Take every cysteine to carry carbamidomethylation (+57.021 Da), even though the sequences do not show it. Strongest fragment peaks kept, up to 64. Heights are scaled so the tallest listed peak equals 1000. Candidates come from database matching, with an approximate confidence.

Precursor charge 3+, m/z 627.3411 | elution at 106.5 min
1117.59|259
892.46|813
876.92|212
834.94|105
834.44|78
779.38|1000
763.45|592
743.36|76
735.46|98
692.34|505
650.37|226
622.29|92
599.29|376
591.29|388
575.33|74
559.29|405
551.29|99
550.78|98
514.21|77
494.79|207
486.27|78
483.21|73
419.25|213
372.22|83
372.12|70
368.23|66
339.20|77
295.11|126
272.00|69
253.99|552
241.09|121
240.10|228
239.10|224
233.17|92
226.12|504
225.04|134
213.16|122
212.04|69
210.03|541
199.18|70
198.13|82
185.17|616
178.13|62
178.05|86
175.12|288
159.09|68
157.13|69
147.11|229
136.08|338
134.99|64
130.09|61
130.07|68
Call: LVDKHGIPQLSTGDMLR (prob. 0.99)
Chemical formula: C81H138N24O25S | Bond coverage: 9 of 16 | Stretches of unproven order: L1-V2, D3-G6, P8-Q9, G13-D14, M15-L16
Assigned peaks: 175.12 is y1, 185.17 is a2, 198.13 is internal PQ-CO, 213.16 is b2, 226.12 is internal PQ, 339.20 is internal IPQ, 419.25 is y3, 486.27 is b9-NH3 2+, 494.79 is b9 2+, 550.78 is y10-NH3 2+, 559.29 is y10 2+, 575.33 is b5-H2O, 591.29 is y5, 650.37 is b6, 692.34 is y6, 735.46 is a7, 763.45 is b7, 779.38 is y7, 834.44 is y15 2+, 834.94 is y15 2+ isotope, 892.46 is y8, 1117.59 is y10

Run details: The protease used was trypsin. Mass spectrometer used: Q Exactive.